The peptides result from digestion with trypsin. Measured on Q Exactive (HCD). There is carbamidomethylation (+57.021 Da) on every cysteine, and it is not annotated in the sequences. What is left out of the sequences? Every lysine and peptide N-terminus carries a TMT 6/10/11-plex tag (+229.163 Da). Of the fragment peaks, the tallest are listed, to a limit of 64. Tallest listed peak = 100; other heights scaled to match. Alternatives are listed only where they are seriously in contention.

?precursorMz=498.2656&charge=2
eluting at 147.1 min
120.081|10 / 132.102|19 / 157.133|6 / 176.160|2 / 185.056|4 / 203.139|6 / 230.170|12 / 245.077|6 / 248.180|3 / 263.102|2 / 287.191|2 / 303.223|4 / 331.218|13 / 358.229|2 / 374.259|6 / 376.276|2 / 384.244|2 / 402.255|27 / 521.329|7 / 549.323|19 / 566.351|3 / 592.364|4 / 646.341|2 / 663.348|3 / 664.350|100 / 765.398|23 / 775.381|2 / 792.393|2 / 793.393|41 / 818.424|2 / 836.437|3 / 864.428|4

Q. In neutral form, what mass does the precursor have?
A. 994.517 Da, the result of (m/z minus 1.00728) times 2.

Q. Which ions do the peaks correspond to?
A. y1 +I (132.102), y2 +A (203.139), b1 +T (331.218), b2 +A (402.255), b3 +F (549.323), b4 +D (664.350), b5 +E (793.393), b6 +A (864.428), b2-H2O (384.244), b4-H2O (646.341), b5-H2O (775.381), a1 (303.223), a2 (374.259), a3 (521.329), a5 (765.398), a6 (836.437), int DE (245.077), int FD (263.102), immonium F (120.081), intact tag (230.170)

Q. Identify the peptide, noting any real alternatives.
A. TAFDEAI (confidence 99%)

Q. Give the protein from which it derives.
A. 14-3-3 protein beta/alpha (YWHAB, P31946), residues 196 to 202; it is shared, with other genes numbering 2.

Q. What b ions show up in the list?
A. b1, b2, b3, b4, b5 and b6.